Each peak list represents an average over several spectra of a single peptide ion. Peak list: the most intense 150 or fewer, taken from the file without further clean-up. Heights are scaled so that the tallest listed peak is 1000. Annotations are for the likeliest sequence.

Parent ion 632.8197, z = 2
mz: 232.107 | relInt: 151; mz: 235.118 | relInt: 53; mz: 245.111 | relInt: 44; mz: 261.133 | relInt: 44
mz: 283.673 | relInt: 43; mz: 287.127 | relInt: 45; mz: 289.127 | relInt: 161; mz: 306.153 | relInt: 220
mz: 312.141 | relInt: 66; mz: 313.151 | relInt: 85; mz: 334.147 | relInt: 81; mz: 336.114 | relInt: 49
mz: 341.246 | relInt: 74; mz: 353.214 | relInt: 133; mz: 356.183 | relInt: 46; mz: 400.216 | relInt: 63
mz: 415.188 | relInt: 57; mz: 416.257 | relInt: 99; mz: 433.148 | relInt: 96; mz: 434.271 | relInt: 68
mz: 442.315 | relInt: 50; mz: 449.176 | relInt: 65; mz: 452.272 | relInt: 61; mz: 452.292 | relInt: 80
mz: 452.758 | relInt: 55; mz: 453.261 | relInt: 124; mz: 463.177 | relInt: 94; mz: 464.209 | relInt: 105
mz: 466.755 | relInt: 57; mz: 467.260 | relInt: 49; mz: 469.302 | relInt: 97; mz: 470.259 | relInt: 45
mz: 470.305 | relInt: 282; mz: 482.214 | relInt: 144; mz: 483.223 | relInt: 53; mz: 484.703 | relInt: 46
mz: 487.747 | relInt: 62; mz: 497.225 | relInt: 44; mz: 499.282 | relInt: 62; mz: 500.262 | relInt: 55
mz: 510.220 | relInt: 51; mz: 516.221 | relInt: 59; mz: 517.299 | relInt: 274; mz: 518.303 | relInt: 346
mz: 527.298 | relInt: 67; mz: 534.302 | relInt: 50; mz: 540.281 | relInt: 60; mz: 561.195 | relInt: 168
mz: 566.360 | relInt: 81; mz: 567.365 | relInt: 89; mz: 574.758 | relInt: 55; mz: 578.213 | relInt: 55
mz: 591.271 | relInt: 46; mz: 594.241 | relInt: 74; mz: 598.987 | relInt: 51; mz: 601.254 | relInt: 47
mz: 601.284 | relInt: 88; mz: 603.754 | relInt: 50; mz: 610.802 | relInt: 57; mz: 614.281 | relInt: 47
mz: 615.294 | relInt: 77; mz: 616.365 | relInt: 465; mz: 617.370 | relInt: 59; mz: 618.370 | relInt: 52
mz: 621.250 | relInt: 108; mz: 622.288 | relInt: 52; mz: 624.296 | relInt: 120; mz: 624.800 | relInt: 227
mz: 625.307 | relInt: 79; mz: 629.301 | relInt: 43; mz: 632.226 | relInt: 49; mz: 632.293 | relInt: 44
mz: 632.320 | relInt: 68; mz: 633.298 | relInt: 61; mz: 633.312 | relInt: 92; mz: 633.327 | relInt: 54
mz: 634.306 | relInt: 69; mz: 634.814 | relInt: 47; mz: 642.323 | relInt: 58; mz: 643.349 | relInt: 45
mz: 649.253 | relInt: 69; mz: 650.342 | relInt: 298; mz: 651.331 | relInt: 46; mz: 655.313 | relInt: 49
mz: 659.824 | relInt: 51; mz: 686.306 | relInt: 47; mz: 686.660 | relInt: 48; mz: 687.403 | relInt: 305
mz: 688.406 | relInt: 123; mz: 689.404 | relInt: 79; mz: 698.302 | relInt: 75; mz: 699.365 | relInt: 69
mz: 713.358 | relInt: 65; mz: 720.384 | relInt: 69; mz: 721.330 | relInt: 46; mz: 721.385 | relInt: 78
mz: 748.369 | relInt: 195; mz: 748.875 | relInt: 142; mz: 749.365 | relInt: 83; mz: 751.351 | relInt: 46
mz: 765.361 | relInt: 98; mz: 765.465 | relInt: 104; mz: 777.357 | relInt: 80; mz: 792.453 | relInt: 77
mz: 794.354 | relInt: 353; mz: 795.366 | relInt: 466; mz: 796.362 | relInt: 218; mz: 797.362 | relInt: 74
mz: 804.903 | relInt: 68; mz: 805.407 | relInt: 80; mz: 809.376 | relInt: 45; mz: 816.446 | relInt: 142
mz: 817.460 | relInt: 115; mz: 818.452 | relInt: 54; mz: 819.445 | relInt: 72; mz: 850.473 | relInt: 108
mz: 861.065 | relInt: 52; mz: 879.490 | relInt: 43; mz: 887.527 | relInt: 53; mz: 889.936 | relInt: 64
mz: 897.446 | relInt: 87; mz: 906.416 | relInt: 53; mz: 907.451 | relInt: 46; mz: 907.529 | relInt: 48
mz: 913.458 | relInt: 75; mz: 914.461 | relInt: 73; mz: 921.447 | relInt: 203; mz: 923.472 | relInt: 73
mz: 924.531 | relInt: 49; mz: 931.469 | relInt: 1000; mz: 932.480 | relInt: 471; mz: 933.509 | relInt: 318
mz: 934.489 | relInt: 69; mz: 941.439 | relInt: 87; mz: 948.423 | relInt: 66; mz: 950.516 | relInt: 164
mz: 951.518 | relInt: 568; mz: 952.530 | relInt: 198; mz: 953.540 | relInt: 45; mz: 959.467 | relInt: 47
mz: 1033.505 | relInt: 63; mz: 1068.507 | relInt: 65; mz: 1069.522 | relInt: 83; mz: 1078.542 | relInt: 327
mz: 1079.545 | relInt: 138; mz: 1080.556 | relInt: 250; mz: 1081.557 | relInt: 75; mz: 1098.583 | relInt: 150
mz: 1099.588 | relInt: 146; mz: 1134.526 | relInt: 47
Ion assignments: a2 at 306.153 | b2 at 334.147 | y8-17^2 at 400.216 | y4 at 416.257 | b3 at 449.176 | int(FDEA) at 463.177 | y5-18 at 499.282 | y5-17 at 500.262 | y5 at 517.299 | b4 at 578.213 | y6 at 616.365 | y6 13C at 617.370 | a5 at 621.250 | p-17^2 at 624.296 | b5 at 649.253 | y7 at 687.403 | y7 13C at 688.406 | y7 13C2 at 689.404 | y8 at 816.446 | y8 13C at 817.460 | y8 13C2 at 818.452 | y9-18 at 913.458 | y9-18 13C at 914.461 | y9 at 931.469 | y9 13C at 932.480 | y10 at 1078.542 | y10 13C at 1079.545
Ranking:
* WFDEAVTAGLR | 99%
Elemental formula: C58H85N15O17 | Theoretical neutral mass: 1263.6248 Da | Share of listed intensity explained: 29% | Residues whose order the peaks leave open: A8-R11

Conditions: Organism: Zea mays. Peptides were fragmented with CID.